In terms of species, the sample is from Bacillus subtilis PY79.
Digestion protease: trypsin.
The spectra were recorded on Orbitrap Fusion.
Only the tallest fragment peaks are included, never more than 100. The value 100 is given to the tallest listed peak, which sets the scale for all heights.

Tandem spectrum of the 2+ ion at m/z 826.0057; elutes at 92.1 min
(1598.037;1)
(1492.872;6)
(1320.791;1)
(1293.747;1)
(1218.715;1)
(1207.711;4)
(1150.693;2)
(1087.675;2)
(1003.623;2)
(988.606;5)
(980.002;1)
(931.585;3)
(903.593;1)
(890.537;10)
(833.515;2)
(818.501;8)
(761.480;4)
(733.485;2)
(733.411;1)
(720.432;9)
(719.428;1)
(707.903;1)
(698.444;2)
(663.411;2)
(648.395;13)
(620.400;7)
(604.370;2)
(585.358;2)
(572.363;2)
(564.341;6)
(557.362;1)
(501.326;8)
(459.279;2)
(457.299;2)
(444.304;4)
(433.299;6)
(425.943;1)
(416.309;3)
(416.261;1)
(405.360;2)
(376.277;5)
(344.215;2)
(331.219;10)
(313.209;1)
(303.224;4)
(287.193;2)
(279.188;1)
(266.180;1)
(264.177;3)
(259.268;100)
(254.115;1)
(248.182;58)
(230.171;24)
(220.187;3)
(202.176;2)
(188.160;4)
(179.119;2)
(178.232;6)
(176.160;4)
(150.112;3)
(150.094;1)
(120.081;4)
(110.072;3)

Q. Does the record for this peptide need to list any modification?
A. Yes. Modification entry: a TMT 6/10/11-plex tag on the N-terminus and a TMT 6/10/11-plex tag on K12.

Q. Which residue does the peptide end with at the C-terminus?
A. K (lysine).

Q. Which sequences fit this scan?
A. [TMT6plex]-TIGFIGLGVMGK[TMT6plex]
Reliability: 0.99

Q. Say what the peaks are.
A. 120.081 immonium F, 230.171 whole tag, 303.224 a1, 331.219 b1, 376.277 y1, 416.309 a2, 433.299 y2, 444.304 b2, 501.326 b3, 564.341 y3, 620.400 a4, 648.395 b4, 663.411 y4, 720.432 y5, 733.485 a5, 761.480 b5, 818.501 b6, 833.515 y6, 890.537 y7, 903.593 a7, 931.585 b7, 988.606 b8, 1003.623 y8, 1087.675 b9, 1150.693 y9, 1207.711 y10, 1218.715 b10, 1320.791 y11

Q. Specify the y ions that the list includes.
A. y1, y2, y3, y4, y5, y6, y7, y8, y9, y10 and y11.

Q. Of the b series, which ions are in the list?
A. b1, b2, b3, b4, b5, b6, b7, b8, b9 and b10.

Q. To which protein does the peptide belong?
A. Uncharacterized oxidoreductase YkwC (ykwC, O34948), residues 4 to 15.

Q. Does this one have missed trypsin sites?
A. Count: 0.